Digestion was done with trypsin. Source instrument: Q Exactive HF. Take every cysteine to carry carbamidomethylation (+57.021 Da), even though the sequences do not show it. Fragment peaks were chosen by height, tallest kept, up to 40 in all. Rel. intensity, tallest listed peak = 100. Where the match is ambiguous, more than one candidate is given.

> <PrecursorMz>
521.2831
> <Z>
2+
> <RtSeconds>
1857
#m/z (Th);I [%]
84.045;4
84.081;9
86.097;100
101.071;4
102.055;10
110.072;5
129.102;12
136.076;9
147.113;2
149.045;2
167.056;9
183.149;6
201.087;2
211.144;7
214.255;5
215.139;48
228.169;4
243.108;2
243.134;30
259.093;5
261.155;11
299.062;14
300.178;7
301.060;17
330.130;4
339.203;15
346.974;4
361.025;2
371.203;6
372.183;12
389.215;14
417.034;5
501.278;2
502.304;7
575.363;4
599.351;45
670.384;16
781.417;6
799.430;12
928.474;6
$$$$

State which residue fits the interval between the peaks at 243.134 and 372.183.
The separation is 129.049, consistent with glutamate (E) at residue mass 129.043.

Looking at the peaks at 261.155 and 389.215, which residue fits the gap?
A difference of 128.060 is observed; it matches glutamine (Q), residue mass 128.059.

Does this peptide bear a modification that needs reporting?
The answer is no.

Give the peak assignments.
147.113 is y1 +K | 261.155 is y3 +GG | 389.215 is y4 +Q | 502.304 is y5 +L | 599.351 is y6 +P | 300.178 is y6^2+ | 670.384 is y7 +A | 799.430 is y8 +E | 928.474 is y9 +E | 243.134 is b2 +IE | 372.183 is b3 +E | 781.417 is b7 | 129.102 is y1-18 | 371.203 is y4-18 | 215.139 is a2 | 183.149 is internal PL-28 | 201.087 is internal EA | 211.144 is internal PL | 243.108 is internal QGG | 259.093 is internal EE | 330.130 is internal EEA | 339.203 is internal PLQ | 84.045 is imm. E-18 | 84.081 is imm. K-17 | 86.097 is imm. L/I | 101.071 is imm. Q | 102.055 is imm. E

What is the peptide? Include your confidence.
IEEAPLQGGK, confident, 99%

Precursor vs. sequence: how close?
The theoretical value, m/z 521.2824, yields a relative error of +1.4 ppm.